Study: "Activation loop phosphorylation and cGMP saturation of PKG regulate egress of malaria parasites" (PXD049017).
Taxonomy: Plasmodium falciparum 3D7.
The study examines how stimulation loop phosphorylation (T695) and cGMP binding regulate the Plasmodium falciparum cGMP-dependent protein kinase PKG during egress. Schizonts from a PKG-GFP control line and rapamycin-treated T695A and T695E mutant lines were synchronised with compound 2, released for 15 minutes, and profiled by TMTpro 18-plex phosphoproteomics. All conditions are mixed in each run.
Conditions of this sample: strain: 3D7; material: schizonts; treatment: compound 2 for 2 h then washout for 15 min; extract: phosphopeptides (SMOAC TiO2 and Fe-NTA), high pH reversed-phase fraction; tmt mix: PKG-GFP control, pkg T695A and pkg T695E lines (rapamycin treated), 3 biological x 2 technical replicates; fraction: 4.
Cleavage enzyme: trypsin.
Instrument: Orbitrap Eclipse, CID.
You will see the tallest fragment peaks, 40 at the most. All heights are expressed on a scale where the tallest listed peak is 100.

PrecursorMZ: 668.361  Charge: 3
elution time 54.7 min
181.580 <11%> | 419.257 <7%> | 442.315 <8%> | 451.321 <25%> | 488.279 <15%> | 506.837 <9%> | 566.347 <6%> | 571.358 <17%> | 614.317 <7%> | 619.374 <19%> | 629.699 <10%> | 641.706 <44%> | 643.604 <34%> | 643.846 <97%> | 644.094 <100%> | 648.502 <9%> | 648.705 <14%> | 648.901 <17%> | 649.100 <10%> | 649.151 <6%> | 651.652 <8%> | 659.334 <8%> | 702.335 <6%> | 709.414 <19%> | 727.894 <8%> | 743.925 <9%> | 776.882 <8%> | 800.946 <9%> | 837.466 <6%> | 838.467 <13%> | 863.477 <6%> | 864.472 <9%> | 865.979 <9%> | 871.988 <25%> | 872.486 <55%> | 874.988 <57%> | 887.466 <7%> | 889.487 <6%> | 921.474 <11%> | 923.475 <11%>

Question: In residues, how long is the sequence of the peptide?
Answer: Peptide length = 8 residues.

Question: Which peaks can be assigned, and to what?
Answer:
- y1, 451.321
- y2²⁺, 442.315
- y3²⁺, 506.837
- y4²⁺, 571.358
- y6²⁺, 709.414
- b1, 419.257
- b7²⁺, 776.882
- y7-H3PO4²⁺, 743.925
- b2-H3PO4, 488.279
- b7-H3PO4²⁺, 727.894

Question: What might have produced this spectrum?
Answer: (tmtpro)-NS(ph)FEEEK(tmtpro)K(tmtpro) (prob. 0.99)

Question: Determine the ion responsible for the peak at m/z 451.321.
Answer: m/z 451.321 corresponds to y1, i.e. the last residue (K), charge 1+.

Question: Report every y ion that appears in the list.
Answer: y1, y2, y3, y4 and y6.

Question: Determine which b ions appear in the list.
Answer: b1 and b7.